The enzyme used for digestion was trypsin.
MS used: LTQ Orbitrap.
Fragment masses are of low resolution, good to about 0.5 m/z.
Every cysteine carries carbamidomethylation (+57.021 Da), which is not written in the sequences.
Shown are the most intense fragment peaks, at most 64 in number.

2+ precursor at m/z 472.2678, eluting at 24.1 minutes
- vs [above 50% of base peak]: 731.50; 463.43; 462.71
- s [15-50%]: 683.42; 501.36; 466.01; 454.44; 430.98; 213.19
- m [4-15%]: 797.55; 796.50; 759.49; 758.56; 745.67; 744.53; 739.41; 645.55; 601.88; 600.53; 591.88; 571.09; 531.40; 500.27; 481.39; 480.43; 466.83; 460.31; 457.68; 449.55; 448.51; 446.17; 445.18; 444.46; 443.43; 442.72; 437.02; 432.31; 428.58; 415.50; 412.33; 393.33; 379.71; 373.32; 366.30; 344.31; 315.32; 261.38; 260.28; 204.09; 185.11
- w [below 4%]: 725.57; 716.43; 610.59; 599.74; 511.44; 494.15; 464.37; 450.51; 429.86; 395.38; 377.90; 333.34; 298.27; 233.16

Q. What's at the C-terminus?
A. K = lysine.

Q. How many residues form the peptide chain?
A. Residue count: 9.

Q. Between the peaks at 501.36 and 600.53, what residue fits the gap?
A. Gap 99.17: valine (V), residue mass 99.07.

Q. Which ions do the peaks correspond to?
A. {"y3+ +PEK": 373.32, "y5+ +GA": 501.36, "y6+ +V": 600.53, "y7+ +M": 731.50, "y7++": 366.30, "b2+ +LV": 213.19, "b3+ +M": 344.31, "b4+ +V": 443.43, "b5+ +G": 500.27, "a2+": 185.11, "parent-H2O++": 463.43}

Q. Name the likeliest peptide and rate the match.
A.
  LVMVGAPEK [very strong]

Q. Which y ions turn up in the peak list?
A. y3, y5, y6 and y7.

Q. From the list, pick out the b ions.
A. b2, b3, b4 and b5.

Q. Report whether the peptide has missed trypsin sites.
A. Zero.

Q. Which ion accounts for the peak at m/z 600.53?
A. Peak at m/z 600.53, assigned y6+: the last 6 residues (VGAPEK), charge 1+.